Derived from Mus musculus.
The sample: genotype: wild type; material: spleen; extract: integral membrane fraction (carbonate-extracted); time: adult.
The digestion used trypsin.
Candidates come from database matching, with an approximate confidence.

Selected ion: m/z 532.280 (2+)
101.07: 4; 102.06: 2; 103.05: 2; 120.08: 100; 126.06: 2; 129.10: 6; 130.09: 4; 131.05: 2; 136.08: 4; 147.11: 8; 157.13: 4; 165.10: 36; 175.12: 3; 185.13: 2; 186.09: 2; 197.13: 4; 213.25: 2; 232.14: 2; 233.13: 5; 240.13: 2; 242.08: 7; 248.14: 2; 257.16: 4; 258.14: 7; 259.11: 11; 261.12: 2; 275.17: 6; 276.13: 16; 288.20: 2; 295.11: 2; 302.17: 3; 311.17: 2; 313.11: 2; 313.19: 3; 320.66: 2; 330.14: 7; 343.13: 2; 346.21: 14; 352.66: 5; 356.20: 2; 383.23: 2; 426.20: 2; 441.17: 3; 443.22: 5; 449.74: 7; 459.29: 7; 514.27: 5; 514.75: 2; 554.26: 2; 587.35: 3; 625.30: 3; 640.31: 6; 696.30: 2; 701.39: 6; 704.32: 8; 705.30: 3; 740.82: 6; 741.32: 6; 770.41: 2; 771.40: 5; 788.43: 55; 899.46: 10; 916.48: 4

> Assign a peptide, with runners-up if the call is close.
FQSNQLAQK - secure, 99%

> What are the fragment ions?
101.07 -> immonium Q, 120.08 -> immonium F, 129.10 -> y1-H2O+, 130.09 -> y1-NH3+, 147.11 -> y1+, 157.13 -> int(LA-CO), 185.13 -> int(LA), 248.14 -> a2+, 257.16 -> y2-H2O+, 258.14 -> y2-NH3+, 259.11 -> b2-NH3+, 275.17 -> y2+, 276.13 -> b2+, 313.19 -> int(QLA), 330.14 -> int(QSN), 346.21 -> y3+, 443.22 -> int(SNQL), 449.74 -> y8-H2O++, 459.29 -> y4+, 587.35 -> y5+, 701.39 -> y6+, 770.41 -> y7-H2O+, 771.40 -> y7-NH3+, 788.43 -> y7+, 899.46 -> y8-NH3+, 916.48 -> y8+

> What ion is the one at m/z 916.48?
The signal at m/z 916.48 is annotated y8+: the last 8 residues (QSNQLAQK), charge 1+.

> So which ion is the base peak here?
For m/z 120.08, the assignment is immonium F: the immonium ion of phenylalanine.

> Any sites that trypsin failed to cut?
No missed sites.